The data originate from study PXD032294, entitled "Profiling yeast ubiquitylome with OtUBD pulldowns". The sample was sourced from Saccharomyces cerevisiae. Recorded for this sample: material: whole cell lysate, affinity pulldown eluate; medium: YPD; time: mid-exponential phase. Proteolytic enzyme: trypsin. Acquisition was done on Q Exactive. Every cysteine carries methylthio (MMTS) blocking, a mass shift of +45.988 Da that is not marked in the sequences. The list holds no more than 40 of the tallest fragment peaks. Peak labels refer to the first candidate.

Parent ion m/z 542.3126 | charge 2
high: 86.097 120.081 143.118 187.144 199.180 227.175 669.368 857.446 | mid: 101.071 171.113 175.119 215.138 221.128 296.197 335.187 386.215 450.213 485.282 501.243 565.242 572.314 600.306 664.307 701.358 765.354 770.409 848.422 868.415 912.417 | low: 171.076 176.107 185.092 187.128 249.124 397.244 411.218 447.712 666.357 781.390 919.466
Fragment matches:
* 175.119 = y1
* 485.282 = y4
* 572.314 = y5
* 669.368 = y6
* 335.187 = y6 2+
* 770.409 = y7
* 857.446 = y8
* 227.175 = b2
* 296.197 = b3-H2O
* 397.244 = b4-H2O
* 199.180 = a2
* 185.092 = internal PS
* 86.097 = imm L/I
Best hit: LLSTPSPVNR
Estimated confidence: confident
Formula: C47H82N14O15
Calculated mass: 1082.6084 Da
Precursor mass error: +2.1 ppm
Share of listed intensity explained: 49%
Bonds covered: 6 of 9
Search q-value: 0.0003
Source protein: Protein ECM21 (ECM21, P38167)
Location: 1025-1034
Species: Saccharomyces cerevisiae
Observed mass: 1082.611 Da
Order taken from the database: P7-N9